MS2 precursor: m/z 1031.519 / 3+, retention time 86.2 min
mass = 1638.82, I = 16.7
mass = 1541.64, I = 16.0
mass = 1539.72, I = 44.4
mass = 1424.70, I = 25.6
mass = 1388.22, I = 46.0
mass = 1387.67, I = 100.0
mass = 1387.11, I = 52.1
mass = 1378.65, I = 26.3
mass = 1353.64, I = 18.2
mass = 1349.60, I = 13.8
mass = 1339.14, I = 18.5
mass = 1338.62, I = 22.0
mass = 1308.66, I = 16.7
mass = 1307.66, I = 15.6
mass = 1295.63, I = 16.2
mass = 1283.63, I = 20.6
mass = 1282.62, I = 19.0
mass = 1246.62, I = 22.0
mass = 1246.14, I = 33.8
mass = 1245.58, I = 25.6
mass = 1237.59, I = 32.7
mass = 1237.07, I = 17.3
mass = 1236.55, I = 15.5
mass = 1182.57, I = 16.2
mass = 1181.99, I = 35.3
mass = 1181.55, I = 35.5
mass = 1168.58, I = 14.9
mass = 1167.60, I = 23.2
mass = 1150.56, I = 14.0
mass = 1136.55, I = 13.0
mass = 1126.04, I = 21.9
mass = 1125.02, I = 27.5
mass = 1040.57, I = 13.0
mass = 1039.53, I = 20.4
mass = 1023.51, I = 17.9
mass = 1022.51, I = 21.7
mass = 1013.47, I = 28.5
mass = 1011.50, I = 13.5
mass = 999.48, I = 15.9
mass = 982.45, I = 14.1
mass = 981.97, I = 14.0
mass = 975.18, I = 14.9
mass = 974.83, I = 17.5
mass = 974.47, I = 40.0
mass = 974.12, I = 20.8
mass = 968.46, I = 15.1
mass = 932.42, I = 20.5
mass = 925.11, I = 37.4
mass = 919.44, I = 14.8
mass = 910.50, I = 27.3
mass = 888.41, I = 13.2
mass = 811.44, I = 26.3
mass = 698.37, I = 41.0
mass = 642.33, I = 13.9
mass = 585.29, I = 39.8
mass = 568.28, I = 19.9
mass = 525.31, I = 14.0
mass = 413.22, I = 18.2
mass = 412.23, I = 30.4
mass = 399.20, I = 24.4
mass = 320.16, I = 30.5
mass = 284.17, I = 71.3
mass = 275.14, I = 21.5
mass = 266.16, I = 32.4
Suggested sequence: TAFPSVQINTEEHVDAADQEVILWDHK, almost certain
Modified residues: none
Formula: C137H206N36O46
Calculated monoisotopic mass: 3091.4887 Da
Matched intensity: 44%
Species: Homo sapiens
Interpreted peaks:
mass = 1638.82, I = 16.7, ion = y14
mass = 1541.64, I = 16.0, ion = n/a
mass = 1539.72, I = 44.4, ion = y13
mass = 1424.70, I = 25.6, ion = y12
mass = 1388.22, I = 46.0, ion = n/a
mass = 1387.67, I = 100.0, ion = n/a
mass = 1387.11, I = 52.1, ion = n/a
mass = 1378.65, I = 26.3, ion = y24-17^2
mass = 1353.64, I = 18.2, ion = y11
mass = 1349.60, I = 13.8, ion = n/a
mass = 1339.14, I = 18.5, ion = b24-17^2
mass = 1338.62, I = 22.0, ion = y23^2
mass = 1308.66, I = 16.7, ion = n/a
mass = 1307.66, I = 15.6, ion = n/a
mass = 1295.63, I = 16.2, ion = n/a
mass = 1283.63, I = 20.6, ion = y10 iso1
mass = 1282.62, I = 19.0, ion = y10
mass = 1246.62, I = 22.0, ion = n/a
mass = 1246.14, I = 33.8, ion = n/a
mass = 1245.58, I = 25.6, ion = y21^2
mass = 1237.59, I = 32.7, ion = n/a
mass = 1237.07, I = 17.3, ion = y21-17^2
mass = 1236.55, I = 15.5, ion = n/a
mass = 1182.57, I = 16.2, ion = n/a
mass = 1181.99, I = 35.3, ion = n/a
mass = 1181.55, I = 35.5, ion = y20^2
mass = 1168.58, I = 14.9, ion = n/a
mass = 1167.60, I = 23.2, ion = y9
mass = 1150.56, I = 14.0, ion = y9-17
mass = 1136.55, I = 13.0, ion = n/a
mass = 1126.04, I = 21.9, ion = n/a
mass = 1125.02, I = 27.5, ion = y19^2
mass = 1040.57, I = 13.0, ion = n/a
mass = 1039.53, I = 20.4, ion = n/a
mass = 1023.51, I = 17.9, ion = n/a
mass = 1022.51, I = 21.7, ion = y8-17
mass = 1013.47, I = 28.5, ion = n/a
mass = 1011.50, I = 13.5, ion = n/a
mass = 999.48, I = 15.9, ion = n/a
mass = 982.45, I = 14.1, ion = n/a
mass = 981.97, I = 14.0, ion = n/a
mass = 975.18, I = 14.9, ion = n/a
mass = 974.83, I = 17.5, ion = n/a
mass = 974.47, I = 40.0, ion = n/a
mass = 974.12, I = 20.8, ion = n/a
mass = 968.46, I = 15.1, ion = n/a
mass = 932.42, I = 20.5, ion = n/a
mass = 925.11, I = 37.4, ion = y24^3
mass = 919.44, I = 14.8, ion = n/a
mass = 910.50, I = 27.3, ion = y7
mass = 888.41, I = 13.2, ion = n/a
mass = 811.44, I = 26.3, ion = y6
mass = 698.37, I = 41.0, ion = y5
mass = 642.33, I = 13.9, ion = n/a
mass = 585.29, I = 39.8, ion = b6-18
mass = 568.28, I = 19.9, ion = n/a
mass = 525.31, I = 14.0, ion = n/a
mass = 413.22, I = 18.2, ion = n/a
mass = 412.23, I = 30.4, ion = n/a
mass = 399.20, I = 24.4, ion = y3
mass = 320.16, I = 30.5, ion = b3
mass = 284.17, I = 71.3, ion = y2
mass = 275.14, I = 21.5, ion = n/a
mass = 266.16, I = 32.4, ion = y2-18

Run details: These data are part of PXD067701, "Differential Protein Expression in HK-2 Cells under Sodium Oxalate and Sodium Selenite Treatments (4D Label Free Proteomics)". The sample was sourced from Homo sapiens. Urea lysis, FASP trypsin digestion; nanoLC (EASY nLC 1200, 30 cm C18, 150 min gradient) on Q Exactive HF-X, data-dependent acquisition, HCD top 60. The sample: strain: HK-2; material: cells; treatment: sodium oxalate. Digest: trypsin. Fragmentation method: HCD.